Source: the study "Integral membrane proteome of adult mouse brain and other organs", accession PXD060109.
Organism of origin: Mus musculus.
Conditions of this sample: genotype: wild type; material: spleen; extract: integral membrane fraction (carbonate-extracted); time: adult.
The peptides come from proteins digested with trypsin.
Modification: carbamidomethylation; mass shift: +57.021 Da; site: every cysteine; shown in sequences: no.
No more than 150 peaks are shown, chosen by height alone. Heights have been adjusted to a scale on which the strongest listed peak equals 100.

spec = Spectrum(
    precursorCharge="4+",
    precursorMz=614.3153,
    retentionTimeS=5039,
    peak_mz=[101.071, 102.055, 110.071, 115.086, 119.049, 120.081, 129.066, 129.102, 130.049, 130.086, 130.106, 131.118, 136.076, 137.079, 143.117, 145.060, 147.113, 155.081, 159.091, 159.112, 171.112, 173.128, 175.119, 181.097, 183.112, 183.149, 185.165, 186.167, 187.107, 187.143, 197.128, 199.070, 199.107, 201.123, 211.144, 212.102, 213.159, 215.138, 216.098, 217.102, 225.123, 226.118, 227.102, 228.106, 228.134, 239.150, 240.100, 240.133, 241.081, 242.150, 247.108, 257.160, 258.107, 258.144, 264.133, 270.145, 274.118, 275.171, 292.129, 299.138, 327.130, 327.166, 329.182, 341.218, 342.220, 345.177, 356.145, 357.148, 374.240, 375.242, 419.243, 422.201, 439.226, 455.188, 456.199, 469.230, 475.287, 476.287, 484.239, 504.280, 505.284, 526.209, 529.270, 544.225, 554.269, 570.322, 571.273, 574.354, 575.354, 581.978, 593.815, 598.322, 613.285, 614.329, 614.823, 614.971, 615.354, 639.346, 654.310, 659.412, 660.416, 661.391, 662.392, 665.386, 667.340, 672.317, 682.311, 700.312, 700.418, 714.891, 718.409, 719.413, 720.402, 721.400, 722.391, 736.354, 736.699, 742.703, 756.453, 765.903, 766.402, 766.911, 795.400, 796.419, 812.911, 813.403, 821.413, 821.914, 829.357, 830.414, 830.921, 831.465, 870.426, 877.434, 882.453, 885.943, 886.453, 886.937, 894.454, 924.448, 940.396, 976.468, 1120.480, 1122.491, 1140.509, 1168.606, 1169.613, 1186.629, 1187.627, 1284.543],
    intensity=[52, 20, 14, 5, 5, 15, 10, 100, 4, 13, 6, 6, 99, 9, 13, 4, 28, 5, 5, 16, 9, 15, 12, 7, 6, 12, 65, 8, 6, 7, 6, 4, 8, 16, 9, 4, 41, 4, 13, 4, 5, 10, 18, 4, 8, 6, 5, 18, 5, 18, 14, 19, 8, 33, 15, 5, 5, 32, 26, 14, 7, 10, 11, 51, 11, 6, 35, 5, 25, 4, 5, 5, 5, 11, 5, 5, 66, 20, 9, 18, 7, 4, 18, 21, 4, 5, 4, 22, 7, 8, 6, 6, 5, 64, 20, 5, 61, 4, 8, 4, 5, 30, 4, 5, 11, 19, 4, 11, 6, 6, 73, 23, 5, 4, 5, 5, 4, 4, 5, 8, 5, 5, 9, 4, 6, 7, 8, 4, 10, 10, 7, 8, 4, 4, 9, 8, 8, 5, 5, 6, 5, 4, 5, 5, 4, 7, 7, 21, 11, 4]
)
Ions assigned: imm(Q) at 101.071 | imm(E) at 102.055 | y1-H2O at 129.102 | y1-NH3 at 130.086 | y1-H2O iso1 at 130.106 | imm(Y) at 136.076 | imm(Y) iso1 at 137.079 | internal LG-CO at 143.117 | internal GS at 145.060 | y1 at 147.113 | internal SV-CO at 159.112 | internal LG at 171.112 | internal VT-CO at 173.128 | internal VT-H2O at 183.112 | a2 at 185.165 | a2 iso1 at 186.167 | internal SV at 187.107 | internal PE-CO at 199.107 | internal VT at 201.123 | b2 at 213.159 | internal PE at 227.102 | internal PE iso1 at 228.106 | internal VQ at 228.134 | internal QE-H2O at 240.100 | internal LQ at 242.150 | y2-H2O at 257.160 | internal QE at 258.107 | y2-NH3 at 258.144 | internal QY-CO at 264.133 | y2 at 275.171 | internal QY at 292.129 | internal SEK-H2O at 327.166 | internal TVQ at 329.182 | b3 at 341.218 | b3 iso1 at 342.220 | internal SEK at 345.177 | internal PEE at 356.145 | internal PEE iso1 at 357.148 | y3 at 374.240 | y3 iso1 at 375.242 | internal PEEL at 469.230 | y4 at 475.287 | a4 at 476.287 | internal EKPE at 484.239 | b4 at 504.280 | b4 iso1 at 505.284 | y5 at 574.354 | y5 iso1 at 575.354 | y11²⁺ at 593.815 | internal PEELGS at 613.285 | a5 at 639.346 | y6 at 661.391 | y6 iso1 at 662.392 | b5 at 667.340 | y7 at 718.409 | y7 iso1 at 719.413 | y13²⁺ at 722.391 | y14²⁺ at 765.903 | y14²⁺ iso1 at 766.402 | y14²⁺ iso2 at 766.911 | b6 at 795.400 | y15-H2O²⁺ at 821.413 | y15-H2O²⁺ iso1 at 821.914 | y16-NH3²⁺ at 885.943 | y16²⁺ at 894.454 | b7 at 924.448 | b9 at 1140.509 | y11 at 1186.629 | y11 iso1 at 1187.627
Sequence: VLQYYQESEKPEELGSVTVQK, high
Precursor error: -0.2 ppm
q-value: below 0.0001
Taxon: Mus musculus
Precursor neutral mass: 2453.232 Da